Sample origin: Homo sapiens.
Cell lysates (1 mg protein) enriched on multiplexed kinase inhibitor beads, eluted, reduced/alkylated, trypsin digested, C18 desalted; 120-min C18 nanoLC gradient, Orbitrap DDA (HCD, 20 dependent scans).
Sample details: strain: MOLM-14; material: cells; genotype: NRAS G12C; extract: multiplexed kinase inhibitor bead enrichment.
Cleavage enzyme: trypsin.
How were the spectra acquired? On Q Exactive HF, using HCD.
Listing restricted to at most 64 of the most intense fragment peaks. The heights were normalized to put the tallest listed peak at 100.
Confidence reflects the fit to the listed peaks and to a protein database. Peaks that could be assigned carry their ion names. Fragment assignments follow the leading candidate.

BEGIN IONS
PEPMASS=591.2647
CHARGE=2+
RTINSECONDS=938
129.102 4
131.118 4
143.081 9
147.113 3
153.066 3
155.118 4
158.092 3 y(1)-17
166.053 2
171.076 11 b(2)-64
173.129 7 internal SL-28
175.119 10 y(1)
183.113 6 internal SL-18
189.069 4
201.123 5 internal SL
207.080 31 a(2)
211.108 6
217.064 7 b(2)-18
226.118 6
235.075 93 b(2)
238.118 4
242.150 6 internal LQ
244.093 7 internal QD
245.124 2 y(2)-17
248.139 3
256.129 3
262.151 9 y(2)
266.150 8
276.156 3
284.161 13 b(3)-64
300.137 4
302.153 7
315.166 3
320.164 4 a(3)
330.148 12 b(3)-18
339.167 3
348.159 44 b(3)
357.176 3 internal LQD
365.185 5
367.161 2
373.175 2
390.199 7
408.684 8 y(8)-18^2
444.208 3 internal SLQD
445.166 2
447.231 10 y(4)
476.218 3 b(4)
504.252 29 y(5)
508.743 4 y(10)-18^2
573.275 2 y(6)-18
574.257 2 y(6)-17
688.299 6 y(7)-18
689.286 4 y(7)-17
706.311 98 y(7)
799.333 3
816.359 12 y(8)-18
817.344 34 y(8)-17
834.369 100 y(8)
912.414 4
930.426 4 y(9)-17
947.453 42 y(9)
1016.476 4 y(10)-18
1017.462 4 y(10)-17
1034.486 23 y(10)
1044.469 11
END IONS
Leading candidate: M[+15.9949]SLQDSGGQSR (confidence 0.99)
Modified residues: oxidation on M1
Molecular formula: C44H76N16O20S
Precursor error: +0.5 ppm
Explained intensity: 85%
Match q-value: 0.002
Taxon: Homo sapiens
Residues the ladder does not order: D5-S6, G8-Q9